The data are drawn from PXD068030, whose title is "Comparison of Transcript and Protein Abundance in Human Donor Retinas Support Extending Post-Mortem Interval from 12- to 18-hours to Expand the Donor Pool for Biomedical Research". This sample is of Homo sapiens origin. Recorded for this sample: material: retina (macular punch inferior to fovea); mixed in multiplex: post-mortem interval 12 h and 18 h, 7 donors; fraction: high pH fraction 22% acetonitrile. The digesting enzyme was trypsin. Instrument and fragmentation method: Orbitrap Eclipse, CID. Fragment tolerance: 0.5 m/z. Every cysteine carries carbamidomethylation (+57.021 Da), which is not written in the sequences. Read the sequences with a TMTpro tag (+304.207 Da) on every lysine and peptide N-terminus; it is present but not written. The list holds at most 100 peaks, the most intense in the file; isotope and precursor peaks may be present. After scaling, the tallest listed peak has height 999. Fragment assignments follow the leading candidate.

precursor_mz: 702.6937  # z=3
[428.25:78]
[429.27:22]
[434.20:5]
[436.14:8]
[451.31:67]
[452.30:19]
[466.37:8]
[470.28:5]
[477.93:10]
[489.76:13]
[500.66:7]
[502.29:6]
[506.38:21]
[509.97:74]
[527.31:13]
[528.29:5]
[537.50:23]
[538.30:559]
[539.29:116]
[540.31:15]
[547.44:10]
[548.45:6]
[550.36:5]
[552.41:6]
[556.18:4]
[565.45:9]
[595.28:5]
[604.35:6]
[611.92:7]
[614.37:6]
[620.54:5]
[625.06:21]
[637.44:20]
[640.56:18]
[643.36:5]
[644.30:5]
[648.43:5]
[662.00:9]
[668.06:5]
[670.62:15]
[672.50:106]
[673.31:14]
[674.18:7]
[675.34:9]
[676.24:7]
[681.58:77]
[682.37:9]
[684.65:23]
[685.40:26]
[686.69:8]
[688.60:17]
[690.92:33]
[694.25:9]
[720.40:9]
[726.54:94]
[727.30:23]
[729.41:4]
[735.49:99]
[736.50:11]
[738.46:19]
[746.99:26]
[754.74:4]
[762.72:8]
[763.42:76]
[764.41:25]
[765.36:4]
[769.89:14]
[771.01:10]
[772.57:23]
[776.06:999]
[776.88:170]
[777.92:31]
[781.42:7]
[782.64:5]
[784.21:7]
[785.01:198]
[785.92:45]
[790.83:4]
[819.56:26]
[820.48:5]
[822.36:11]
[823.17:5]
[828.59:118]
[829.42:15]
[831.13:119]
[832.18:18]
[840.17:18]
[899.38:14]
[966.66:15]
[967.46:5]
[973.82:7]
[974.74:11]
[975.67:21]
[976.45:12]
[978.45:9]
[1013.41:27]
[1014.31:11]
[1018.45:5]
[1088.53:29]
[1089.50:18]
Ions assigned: 451.31 (y1), 452.30 (y1 13C), 538.30 (y2), 726.54 (b10-H2O^2), 735.49 (b10^2), 776.06 (b11-H2O^2), 785.01 (b11^2), 828.59 (b12^2), 1013.41 (b6), 1014.31 (b6 13C)
Sequence: SFCAENPEETVSK
Probability: 99%
PTMs: only the fixed ones
Theoretical neutral mass: 2105.0596 Da
Mass error: -0.2 ppm
Explained intensity: 54%
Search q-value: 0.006
From protein: Arrestin-C (ARR3, P36575)
Position in protein: 145-157
Taxon: Homo sapiens
Measured neutral mass: 2105.059 Da